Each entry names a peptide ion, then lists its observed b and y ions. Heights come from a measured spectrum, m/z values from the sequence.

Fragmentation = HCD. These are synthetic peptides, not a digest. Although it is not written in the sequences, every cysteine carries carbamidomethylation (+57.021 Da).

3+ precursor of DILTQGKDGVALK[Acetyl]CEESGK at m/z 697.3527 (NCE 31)
147.113|20.0 y1
204.134|14.0 y2
229.118|78.0 b2
291.166|29.0 y3
342.202|18.0 b3
420.209|18.0 y4
440.197|26.0 y7^2
443.250|12.0 b4
496.740|13.0 y8^2
532.258|3.0 y9^2
549.251|20.0 y5
709.282|100.0 y6
731.864|12.0 y13^2
760.375|31.0 y14^2
824.404|13.0 y15^2
871.452|11.0 b8
874.928|52.0 y16^2
879.388|80.0 y7
928.473|26.0 b9
931.470|29.0 y17^2
992.472|52.0 y8
1027.542|15.0 b10
1063.509|51.0 y9
1098.579|11.0 b11
1211.663|4.0 b12
1219.599|14.0 y11
1334.626|12.0 y12

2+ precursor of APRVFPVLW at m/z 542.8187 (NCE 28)
205.097|70.0 y1
318.181|52.0 y2
334.698|17.0 b6^2
384.232|8.0 b7^2
440.774|11.0 b8^2
514.302|4.0 y4
571.335|13.0 b5
767.456|100.0 b7
880.540|94.0 b8

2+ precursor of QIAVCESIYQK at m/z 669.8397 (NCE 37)
147.113|31.0 y1
242.150|39.1 b2
275.171|36.8 y2
313.187|29.9 b3
438.235|100.0 y3
551.319|20.7 y4
638.351|46.0 y5
767.393|28.7 y6
927.424|67.8 y7
1026.492|20.7 y8
1097.530|40.2 y9

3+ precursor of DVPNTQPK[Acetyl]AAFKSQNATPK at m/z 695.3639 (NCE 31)
147.113|5.0 y1
215.103|8.0 b2
244.166|34.0 y2
345.213|3.0 y3
437.243|2.0 y8^2
510.777|3.0 y9^2
530.293|1.0 y5
546.296|1.0 y10^2
581.814|3.0 y11^2
658.352|3.0 y6
666.867|4.0 y12^2
715.394|100.0 y13^2
745.384|13.0 y7
779.423|9.0 y14^2
829.947|28.0 y15^2
873.479|7.0 y8
886.968|24.0 y16^2
935.495|39.0 y17^2
1020.547|7.0 y9
1091.584|8.0 y10
1162.621|9.0 y11
1429.780|21.0 y13

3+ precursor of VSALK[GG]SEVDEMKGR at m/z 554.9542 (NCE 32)
175.119|15.0 y1
187.108|27.0 b2
232.140|25.0 y2
246.142|6.0 y4^2
258.145|10.0 b3
310.663|6.0 y5^2
360.235|25.0 y3
368.176|7.0 y6^2
371.229|4.0 b4
417.711|17.0 y7^2
482.232|8.0 y8^2
491.276|28.0 y4
522.272|12.0 b9^2
525.748|56.0 y9^2
613.367|4.0 b5
620.318|37.0 y5
646.817|100.0 y10^2
652.314|2.0 b11^2
703.359|52.0 y11^2
716.361|2.0 b12^2
735.345|61.0 y6
738.877|39.0 y12^2
782.393|58.0 y13^2
829.441|5.0 b7
834.414|37.0 y7
963.456|29.0 y8
1050.488|96.0 y9
1292.626|9.0 y10

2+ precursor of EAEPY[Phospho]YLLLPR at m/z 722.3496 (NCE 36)
175.119|21.0 y1
201.087|24.0 b2
272.172|89.0 y2
330.130|3.0 b3
385.256|42.0 y3
498.340|28.0 y4
509.262|9.0 y7^2
557.788|81.0 y8^2
611.424|38.0 y5
774.487|3.0 y6
1017.517|56.0 y7
1114.570|100.0 y8
1243.612|1.0 y9

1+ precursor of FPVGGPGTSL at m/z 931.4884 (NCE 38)
132.102|5.0 y1
219.134|28.0 y2
245.128|75.0 b2
320.182|11.0 y3
344.197|9.0 b3
377.203|4.0 y4
401.218|17.0 b4
458.240|9.0 b5
474.256|100.0 y5
531.277|17.0 y6
588.299|6.0 y7
612.314|3.0 b7
784.420|9.0 y9

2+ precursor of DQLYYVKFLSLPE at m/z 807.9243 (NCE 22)
244.093|13.0 b2
245.113|100.0 y2
357.177|10.0 b3
358.197|4.0 y3
445.229|2.0 y4
520.240|4.0 b4
683.304|3.0 b5
782.372|5.0 b6
833.477|3.0 y7
932.545|2.0 y8
1095.609|3.0 y9
1170.619|3.0 b9
1257.651|2.0 b10
1258.672|3.0 y10
1370.735|10.0 b11
1371.756|6.0 y11

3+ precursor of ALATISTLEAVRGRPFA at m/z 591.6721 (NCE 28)
185.128|32.0 b2
256.166|9.0 b3
357.213|6.0 b4
437.256|2.0 y8^2
501.778|1.0 y9^2
558.320|3.0 y10^2
608.844|9.0 y11^2
652.359|63.0 y12^2
708.902|34.0 y13^2
759.425|52.0 y14^2
794.944|100.0 y15^2
851.486|1.0 y16^2

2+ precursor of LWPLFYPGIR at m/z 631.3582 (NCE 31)
175.119|3.0 y1
300.171|20.0 b2
397.223|2.0 b3
442.277|21.0 y4
481.777|53.0 y8^2
574.816|4.0 y9^2
605.341|20.0 y5
752.409|62.0 y6
865.493|20.0 y7
962.546|100.0 y8

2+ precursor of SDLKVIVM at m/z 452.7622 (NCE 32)
150.058|100.0 y1
203.066|17.0 b2
249.127|26.0 y2
316.150|8.0 b3
444.245|17.0 b4
543.314|74.0 b5
589.374|8.0 y5
656.398|79.0 b6
702.458|8.0 y6
755.466|15.0 b7

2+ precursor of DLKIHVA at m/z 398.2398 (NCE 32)
189.123|36.0 y2
229.118|12.0 b2
284.184|10.0 y5^2
304.182|33.0 b5^2
326.182|61.0 y3
340.726|21.0 y6^2
353.716|3.0 b6^2
357.213|10.0 b3
439.266|28.0 y4
470.297|27.0 b4
567.361|68.0 y5
607.356|100.0 b5
680.445|3.0 y6

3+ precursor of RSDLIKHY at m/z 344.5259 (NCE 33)
182.081|9.0 y1
244.140|6.0 b2
280.663|1.0 y4^2
319.140|38.0 y2
359.167|100.0 b3
447.235|8.0 y3
472.251|22.0 b4
560.319|3.0 y4
585.336|4.0 b5
713.430|7.0 b6

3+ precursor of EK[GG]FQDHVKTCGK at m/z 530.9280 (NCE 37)
147.113|13.0 y1
204.134|22.0 y2
297.157|51.0 y5^2
346.692|3.0 y6^2
364.165|27.0 y3
372.188|5.0 b2
415.221|39.0 y7^2
465.213|52.0 y4
472.735|20.0 y8^2
519.256|13.0 b3
536.764|18.0 y9^2
593.308|82.0 y5
610.298|100.0 y10^2
647.315|2.0 b4
692.376|40.0 y6
694.325|7.0 b10^2
731.367|3.0 y11^2
829.435|21.0 y7
944.462|20.0 y8
1072.520|2.0 y9
1219.589|3.0 y10